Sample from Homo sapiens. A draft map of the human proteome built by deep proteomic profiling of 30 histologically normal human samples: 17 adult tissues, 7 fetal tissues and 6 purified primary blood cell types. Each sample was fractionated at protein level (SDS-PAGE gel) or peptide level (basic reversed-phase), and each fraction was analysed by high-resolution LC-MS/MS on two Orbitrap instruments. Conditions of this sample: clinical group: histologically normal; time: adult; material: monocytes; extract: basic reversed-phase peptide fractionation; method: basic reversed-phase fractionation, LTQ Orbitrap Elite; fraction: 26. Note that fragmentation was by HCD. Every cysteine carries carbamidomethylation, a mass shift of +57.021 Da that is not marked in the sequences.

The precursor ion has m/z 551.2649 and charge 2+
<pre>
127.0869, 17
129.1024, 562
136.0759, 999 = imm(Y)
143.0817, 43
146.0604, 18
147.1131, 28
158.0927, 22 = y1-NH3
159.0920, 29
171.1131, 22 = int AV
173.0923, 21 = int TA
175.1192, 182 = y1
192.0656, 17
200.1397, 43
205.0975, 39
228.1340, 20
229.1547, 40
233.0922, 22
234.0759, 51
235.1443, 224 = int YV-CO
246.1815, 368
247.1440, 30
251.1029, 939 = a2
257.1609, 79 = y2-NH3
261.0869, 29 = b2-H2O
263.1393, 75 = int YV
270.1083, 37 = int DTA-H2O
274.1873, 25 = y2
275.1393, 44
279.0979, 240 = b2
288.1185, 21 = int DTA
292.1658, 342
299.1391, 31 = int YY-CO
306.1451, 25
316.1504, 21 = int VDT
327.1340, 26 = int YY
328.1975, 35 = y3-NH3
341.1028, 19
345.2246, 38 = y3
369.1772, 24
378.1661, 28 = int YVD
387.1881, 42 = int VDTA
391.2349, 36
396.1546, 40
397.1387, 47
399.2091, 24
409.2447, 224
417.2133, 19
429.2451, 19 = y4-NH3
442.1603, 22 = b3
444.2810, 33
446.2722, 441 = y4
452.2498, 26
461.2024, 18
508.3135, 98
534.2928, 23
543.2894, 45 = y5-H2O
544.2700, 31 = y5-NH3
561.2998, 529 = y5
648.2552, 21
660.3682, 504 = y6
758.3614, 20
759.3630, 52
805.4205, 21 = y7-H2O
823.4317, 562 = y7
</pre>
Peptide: N(deam)YYVDTAVR
Confidence: almost certain, 99%
Calculated monoisotopic mass: 1100.5138 Da
Intensity explained: 68%
From protein: Small ribosomal subunit protein uS3 (RPS3, P23396)
Species: Homo sapiens
Observed mass: 1100.515 Da